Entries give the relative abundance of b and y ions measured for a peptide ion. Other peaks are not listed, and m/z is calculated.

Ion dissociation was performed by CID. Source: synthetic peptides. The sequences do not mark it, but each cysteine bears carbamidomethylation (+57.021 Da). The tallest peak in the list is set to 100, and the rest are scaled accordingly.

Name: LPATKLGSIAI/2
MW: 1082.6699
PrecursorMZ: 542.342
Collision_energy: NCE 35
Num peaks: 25
203.14 5 y2
211.14 5 b2
282.18 2 b3
316.22 1 y3
341.22 1 b7++
351.23 1 y7++
383.23 3 b4
384.73 2 b8++
403.26 1 y4
437.27 1 y9++
441.28 4 b9++
460.28 1 y5
476.79 29 b10++
485.80 100 y10++
511.32 5 b5
573.36 3 y6
624.41 2 b6
681.43 2 b7
701.46 4 y7
768.46 3 b8
802.50 8 y8
873.54 18 y9
881.55 8 b9
952.58 4 b10
970.59 3 y10

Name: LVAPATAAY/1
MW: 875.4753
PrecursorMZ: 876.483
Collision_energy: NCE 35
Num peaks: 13
253.12 1 y2
284.20 1 b3
324.16 1 y3
381.25 1 b4
425.20 2 y4
452.29 3 b5
496.24 1 y5
553.33 11 b6
593.29 100 y6
624.37 39 b7
664.33 47 y7
695.41 55 b8
763.40 1 y8

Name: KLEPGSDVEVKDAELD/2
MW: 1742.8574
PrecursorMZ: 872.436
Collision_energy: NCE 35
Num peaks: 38
242.19 1 b2
247.13 1 y2
371.23 33 b3
376.17 1 y3
447.21 2 y4
468.28 5 b4
478.24 1 b9++
509.26 1 y9++
525.30 3 b5
562.24 3 y5
591.82 3 b11++
610.29 1 y11++
612.34 6 b6
649.34 11 b12++
684.85 18 b13++
687.33 20 y13++
690.33 33 y6
727.36 28 b7
749.38 51 b14++
751.85 5 y14++
789.40 30 y7
805.92 100 b15++
808.39 8 y15++
826.43 23 b8
918.44 13 y8
955.47 38 b9
1017.51 21 y9
1054.54 70 b10
1132.54 5 y10
1182.64 26 b11
1219.57 3 y11
1276.59 4 y12
1297.66 11 b12
1368.70 7 b13
1373.64 93 y13
1497.74 2 b14
1502.69 7 y14
1615.77 4 y15

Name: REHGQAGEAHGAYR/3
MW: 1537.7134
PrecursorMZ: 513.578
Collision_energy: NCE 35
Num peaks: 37
175.12 4 y1
205.11 1 y3++
212.11 2 b3++
240.62 4 b4++
286.15 6 b2
302.15 30 y5++
304.65 18 b5++
337.67 28 y6++
338.18 28 y2
340.17 13 b6++
368.68 9 b7++
402.19 5 y7++
409.22 10 y3
423.21 17 b3
430.70 7 y8++
433.20 30 b8++
466.22 100 y9++
466.24 100 y4
468.72 30 b9++
480.23 13 b4
537.25 22 b10++
558.76 8 y11++
565.76 11 b11++
601.28 9 b12++
603.30 52 y5
608.29 14 b5
627.29 9 y12++
674.34 23 y6
679.33 13 b6
682.81 18 b13++
691.81 3 y13++
736.35 6 b7
803.38 7 y7
860.40 11 y8
865.39 18 b8
931.44 7 y9
936.43 22 b9

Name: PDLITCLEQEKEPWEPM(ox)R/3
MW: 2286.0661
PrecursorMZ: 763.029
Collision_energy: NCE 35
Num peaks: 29
274.63 1 y4++
322.15 1 y2
326.17 15 b3
416.19 10 y6++
419.21 10 y3
439.26 7 b4
540.30 6 b5
544.76 9 y8++
548.25 9 y4
609.28 4 y9++
664.33 14 b11++
673.31 17 y10++
700.33 15 b6
728.85 33 b12++
734.33 36 y5
737.84 21 y11++
777.38 3 b13++
794.38 12 y12++
813.42 12 b7
831.38 38 y6
870.42 5 b14++
874.39 19 y13++
924.92 100 y14++
942.46 12 b8
960.42 14 y7
1199.56 6 b10
1217.56 2 y9
1327.66 2 b11
1456.70 4 b12

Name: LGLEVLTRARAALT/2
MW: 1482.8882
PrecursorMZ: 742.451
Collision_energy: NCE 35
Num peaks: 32
233.15 2 y2
284.20 2 b3
304.19 1 y3
375.22 1 y4
413.24 4 b4
430.26 5 y8++
477.29 3 b9++
486.80 3 y9++
512.31 5 b5
531.32 4 y5
536.34 14 y10++
555.34 14 b10++
590.86 7 b11++
602.36 9 y6
625.39 43 b6
626.38 41 b12++
657.40 4 y12++
682.92 100 b13++
685.91 8 y13++
726.44 6 b7
758.46 1 y7
859.51 8 y8
882.54 6 b8
953.58 4 b9
972.59 1 y9
1071.66 1 y10
1109.68 1 b10
1180.72 1 b11
1200.71 1 y11
1251.75 4 b12
1364.84 2 b13
1370.81 1 y13

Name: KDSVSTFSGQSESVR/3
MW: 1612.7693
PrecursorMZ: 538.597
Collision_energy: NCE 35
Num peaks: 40
166.08 1 b3++
175.12 8 y1
181.11 2 y3++
244.13 5 b2
259.13 3 b5++
274.19 13 y2
289.15 13 y5++
331.16 2 b3
353.18 11 y6++
361.22 41 y3
381.69 15 y7++
383.19 11 b7++
425.21 25 y8++
426.71 21 b8++
430.23 20 b4
455.22 15 b9++
490.26 74 y4
498.74 14 y9++
517.26 29 b5
519.25 64 b10++
549.26 7 y10++
562.76 22 b11++
577.29 100 y5
592.78 23 y11++
618.31 38 b6
627.29 29 b12++
642.31 4 y12++
670.80 22 b13++
685.83 9 y13++
705.35 28 y6
720.34 17 b14++
762.37 25 y7
765.38 43 b7
849.41 27 y8
852.41 26 b8
909.43 9 b9
996.47 1 y9
1037.49 10 b10
1097.52 1 y10
1124.52 1 b11

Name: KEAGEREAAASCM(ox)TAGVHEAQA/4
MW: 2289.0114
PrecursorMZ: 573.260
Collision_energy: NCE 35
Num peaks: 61
218.11 11 y2
224.45 1 b6+++
258.13 2 b5++
258.14 2 b2
267.47 1 b7+++
278.13 1 y5++
289.15 2 y3
291.15 1 b8+++
329.18 4 b3
336.18 1 b6++
356.17 4 y7++
367.52 2 b11+++
386.20 3 b4
391.69 5 y8++
418.19 7 y4
436.22 3 b8++
442.22 7 y9++
469.87 22 b13+++
471.74 12 b9++
503.55 100 b14+++
515.25 24 b5
515.73 24 y10++
527.23 48 b15+++
555.25 74 y5
579.26 10 b17+++
592.60 3 y17+++
624.95 24 b18+++
630.79 27 b12++
635.61 3 y18+++
639.27 4 y12++
654.32 10 y6
654.62 10 y19+++
667.96 19 b19+++
671.35 5 b6
678.30 4 y20+++
704.30 23 b13++
710.30 21 y14++
711.34 94 y7
721.31 11 y21+++
745.82 23 y15++
754.83 32 b14++
782.38 25 y8
790.35 14 b15++
800.39 6 b7
810.34 4 y16++
818.86 19 b16++
868.39 3 b17++
871.43 2 b8
883.43 11 y9
888.39 3 y17++
942.46 3 b9
981.43 1 y19++
1001.44 1 b19++
1013.50 1 b10
1030.46 1 y10
1036.96 2 b20++
1081.47 1 y21++
1100.53 1 b11
1190.49 1 y11
1260.56 1 b12
1407.60 1 b13

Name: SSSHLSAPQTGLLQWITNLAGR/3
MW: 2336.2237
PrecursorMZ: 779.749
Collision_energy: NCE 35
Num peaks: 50
232.14 26 y2
262.10 1 b3
300.14 1 b6++
303.18 23 y3
316.18 1 y6++
384.19 1 b8++
399.16 1 b4
416.26 21 y4
448.22 1 b9++
465.76 4 y8++
498.74 1 b10++
512.25 6 b5
527.25 5 b11++
529.79 5 y9++
530.30 53 y5
583.79 21 b12++
586.33 8 y10++
599.28 3 b6
631.35 100 y6
640.34 45 b13++
642.87 3 y11++
670.32 17 b7
671.39 7 y12++
721.91 1 y13++
744.44 60 y7
767.37 7 b8
797.40 44 b15++
834.47 18 y15++
853.95 85 b16++
869.98 3 y16++
895.43 34 b9
904.47 66 b17++
913.50 9 y17++
930.52 61 y8
961.49 26 b18++
996.47 5 b10
1018.03 85 b19++
1038.57 2 y19++
1058.57 35 y9
1082.06 15 b21++
1082.09 15 y20++
1166.58 11 b12
1171.66 7 y10
1279.66 11 b13
1284.74 1 y11
1341.76 1 y12
1407.72 4 b14
1442.81 1 y13
1593.80 1 b15
1738.96 1 y16